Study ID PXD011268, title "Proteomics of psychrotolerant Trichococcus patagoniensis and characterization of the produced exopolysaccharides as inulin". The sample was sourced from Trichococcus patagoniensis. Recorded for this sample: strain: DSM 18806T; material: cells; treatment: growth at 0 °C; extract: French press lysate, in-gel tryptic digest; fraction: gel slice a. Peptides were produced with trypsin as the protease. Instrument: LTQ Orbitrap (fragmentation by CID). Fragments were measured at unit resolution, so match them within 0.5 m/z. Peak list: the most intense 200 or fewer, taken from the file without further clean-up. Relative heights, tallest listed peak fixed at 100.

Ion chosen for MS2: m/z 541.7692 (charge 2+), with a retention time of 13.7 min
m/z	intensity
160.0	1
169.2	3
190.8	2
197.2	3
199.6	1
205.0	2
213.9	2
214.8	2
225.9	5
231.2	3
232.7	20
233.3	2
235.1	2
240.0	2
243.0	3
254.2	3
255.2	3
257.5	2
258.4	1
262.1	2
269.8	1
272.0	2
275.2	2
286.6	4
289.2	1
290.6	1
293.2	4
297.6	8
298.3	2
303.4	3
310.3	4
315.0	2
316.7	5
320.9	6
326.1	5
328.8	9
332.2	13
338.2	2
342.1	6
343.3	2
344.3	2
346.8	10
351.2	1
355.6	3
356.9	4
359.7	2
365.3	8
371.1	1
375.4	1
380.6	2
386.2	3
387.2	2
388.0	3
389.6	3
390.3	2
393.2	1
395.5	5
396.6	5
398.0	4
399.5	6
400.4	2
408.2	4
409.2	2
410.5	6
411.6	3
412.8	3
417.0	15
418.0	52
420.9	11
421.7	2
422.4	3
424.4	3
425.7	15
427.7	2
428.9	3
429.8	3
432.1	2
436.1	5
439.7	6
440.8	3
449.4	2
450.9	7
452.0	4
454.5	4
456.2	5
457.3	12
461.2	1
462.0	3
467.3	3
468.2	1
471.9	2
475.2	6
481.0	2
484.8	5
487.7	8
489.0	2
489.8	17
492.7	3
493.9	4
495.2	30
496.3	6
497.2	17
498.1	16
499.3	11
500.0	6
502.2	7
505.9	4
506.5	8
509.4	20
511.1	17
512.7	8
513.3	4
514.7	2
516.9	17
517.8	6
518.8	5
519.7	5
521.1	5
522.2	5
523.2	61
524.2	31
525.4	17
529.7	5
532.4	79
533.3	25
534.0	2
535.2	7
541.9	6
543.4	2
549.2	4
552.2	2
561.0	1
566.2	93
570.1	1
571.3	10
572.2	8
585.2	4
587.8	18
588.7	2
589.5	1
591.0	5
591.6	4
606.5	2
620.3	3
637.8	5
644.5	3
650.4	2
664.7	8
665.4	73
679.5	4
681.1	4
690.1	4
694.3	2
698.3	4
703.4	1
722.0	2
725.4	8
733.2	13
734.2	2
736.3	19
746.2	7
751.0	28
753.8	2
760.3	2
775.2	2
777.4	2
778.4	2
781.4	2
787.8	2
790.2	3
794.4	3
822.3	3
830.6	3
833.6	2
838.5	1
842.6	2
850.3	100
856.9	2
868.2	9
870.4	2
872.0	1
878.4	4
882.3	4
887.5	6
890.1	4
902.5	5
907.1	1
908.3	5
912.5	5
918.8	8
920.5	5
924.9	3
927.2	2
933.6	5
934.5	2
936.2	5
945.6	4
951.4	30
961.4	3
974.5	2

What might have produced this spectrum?
MTNAVAYGQK, very strong

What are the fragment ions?
205.0 is a2; 328.8 is b3-18; 332.2 is y3; 418.0 is b4; 425.7 is y8(2+); 495.2 is y4; 496.3 is y4 isotope; 532.4 is p-18(2+); 566.2 is y5; 571.3 is b6-17; 665.4 is y6; 733.2 is b7-18; 734.2 is b7-18 isotope; 736.3 is y7; 850.3 is y8; 951.4 is y9

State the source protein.
Vitamin B12-dependent ribonucleotide reductase (C8U37_11010, A0A2T5IJT7), residues 448 to 457.

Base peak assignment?
The peak at m/z 850.3 is y8: the last 8 residues (NAVAYGQK), charge 1+.

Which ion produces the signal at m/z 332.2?
Ion: y3. m/z: 332.2. Corresponds to the last 3 residues (GQK), charge 1+.